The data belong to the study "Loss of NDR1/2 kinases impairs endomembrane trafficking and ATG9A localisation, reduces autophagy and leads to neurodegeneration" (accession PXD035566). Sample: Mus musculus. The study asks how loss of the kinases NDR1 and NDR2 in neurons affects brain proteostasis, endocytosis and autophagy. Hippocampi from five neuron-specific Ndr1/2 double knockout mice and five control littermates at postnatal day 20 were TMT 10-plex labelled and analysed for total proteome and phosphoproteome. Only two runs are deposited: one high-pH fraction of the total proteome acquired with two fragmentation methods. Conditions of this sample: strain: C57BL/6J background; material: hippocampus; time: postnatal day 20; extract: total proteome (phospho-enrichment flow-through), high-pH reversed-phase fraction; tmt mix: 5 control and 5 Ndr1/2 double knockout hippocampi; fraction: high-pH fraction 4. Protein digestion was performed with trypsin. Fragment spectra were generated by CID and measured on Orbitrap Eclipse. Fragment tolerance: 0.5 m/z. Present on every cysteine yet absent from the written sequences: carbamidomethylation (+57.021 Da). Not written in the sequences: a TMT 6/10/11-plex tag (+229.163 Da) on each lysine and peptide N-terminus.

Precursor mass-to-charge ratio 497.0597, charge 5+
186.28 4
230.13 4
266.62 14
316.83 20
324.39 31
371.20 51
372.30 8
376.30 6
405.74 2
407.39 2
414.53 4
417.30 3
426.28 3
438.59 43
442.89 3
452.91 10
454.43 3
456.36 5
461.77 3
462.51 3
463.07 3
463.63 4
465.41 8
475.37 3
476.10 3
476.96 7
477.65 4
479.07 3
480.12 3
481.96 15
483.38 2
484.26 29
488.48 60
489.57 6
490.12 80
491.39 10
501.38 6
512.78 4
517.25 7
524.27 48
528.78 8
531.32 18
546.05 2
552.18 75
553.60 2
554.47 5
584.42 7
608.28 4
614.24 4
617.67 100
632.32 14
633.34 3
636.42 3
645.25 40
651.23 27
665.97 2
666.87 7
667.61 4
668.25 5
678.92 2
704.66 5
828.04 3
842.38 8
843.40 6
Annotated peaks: y3 371.20 | y4 531.32 | y4++ 266.62 | y5 632.32 | y5++ 316.83 | b9+++ 452.91 | b10+++ 481.96 | b12+++ 552.18 | b14+++ 617.67 | b15+++ 651.23 | y3 iso1 372.30 | y5 iso1 633.34
Candidate peptides:
- EAEHHCLLHSPIPVTCPVR (0.95)
Modifications: only the fixed ones
Molecular formula: C105[13C]4H174N31[15N]O30S2
Theoretical neutral mass: 2480.2620 Da
Share of listed intensity explained: 40%
Bond coverage: 6 of 18
From protein: Palmitoyl-protein thioesterase ABHD10, mitochondrial (Abhd10, Q6PE15)
Protein positions: 215-233
Protein's organism: Mus musculus
Observed mass: 2480.262 Da